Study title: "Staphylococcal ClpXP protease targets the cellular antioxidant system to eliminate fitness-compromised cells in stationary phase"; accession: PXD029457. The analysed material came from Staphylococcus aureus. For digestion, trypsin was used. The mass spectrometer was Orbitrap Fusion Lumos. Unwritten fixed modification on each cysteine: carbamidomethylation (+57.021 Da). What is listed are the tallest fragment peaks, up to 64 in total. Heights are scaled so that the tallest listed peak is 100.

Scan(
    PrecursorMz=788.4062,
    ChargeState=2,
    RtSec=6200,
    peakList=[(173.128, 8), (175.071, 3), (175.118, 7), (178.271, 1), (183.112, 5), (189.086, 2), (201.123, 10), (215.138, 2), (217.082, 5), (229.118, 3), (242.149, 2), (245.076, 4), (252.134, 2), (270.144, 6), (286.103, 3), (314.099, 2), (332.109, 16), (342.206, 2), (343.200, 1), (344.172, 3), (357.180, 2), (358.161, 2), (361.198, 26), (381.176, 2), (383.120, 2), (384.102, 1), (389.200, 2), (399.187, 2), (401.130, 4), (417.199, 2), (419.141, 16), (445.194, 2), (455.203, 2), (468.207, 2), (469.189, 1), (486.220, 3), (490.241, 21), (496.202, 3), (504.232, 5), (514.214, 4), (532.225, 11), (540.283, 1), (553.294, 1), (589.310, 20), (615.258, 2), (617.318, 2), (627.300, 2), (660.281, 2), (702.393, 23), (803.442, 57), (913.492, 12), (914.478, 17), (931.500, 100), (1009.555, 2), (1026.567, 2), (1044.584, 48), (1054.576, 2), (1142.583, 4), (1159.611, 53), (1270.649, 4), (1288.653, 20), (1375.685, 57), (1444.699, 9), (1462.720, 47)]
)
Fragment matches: 175.118 = y1, 361.198 = y2, 490.241 = y3, 589.310 = y4, 702.393 = y5, 803.442 = y6, 931.500 = y7, 1044.584 = y8, 1159.611 = y9, 1288.653 = y10, 1375.685 = y11, 1462.720 = y12, 201.123 = b2, 417.199 = b4, 532.225 = b5, 344.172 = y2-NH3, 913.492 = y7-H2O, 914.478 = y7-NH3, 1026.567 = y8-H2O, 1142.583 = y9-NH3, 1270.649 = y10-H2O, 1444.699 = y12-H2O, 183.112 = b2-H2O, 270.144 = b3-H2O, 399.187 = b4-H2O, 514.214 = b5-H2O, 627.300 = b6-H2O, 173.128 = a2, 504.232 = a5, 175.071 = int(SS), 189.086 = int(SE-CO), 215.138 = int(TL), 217.082 = int(SE), 229.118 = int(DI), 242.149 = int(IQ), 245.076 = int(ED), 314.099 = int(SED-H2O), 332.109 = int(SED), 343.200 = int(IQT), 357.180 = int(DIQ), 358.161 = int(EDI), 419.141 = int(SSED), 445.194 = int(SEDI), 486.220 = int(EDIQ)
Proposed sequence: ISSEDIQTLVEWR
Est. probability: 99%
PTMs: none | Molecular formula: C69H110N18O24 | Theoretical neutral mass: 1574.7940 Da | Bond coverage: 12 of 12 | Neutral mass: 1574.798 Da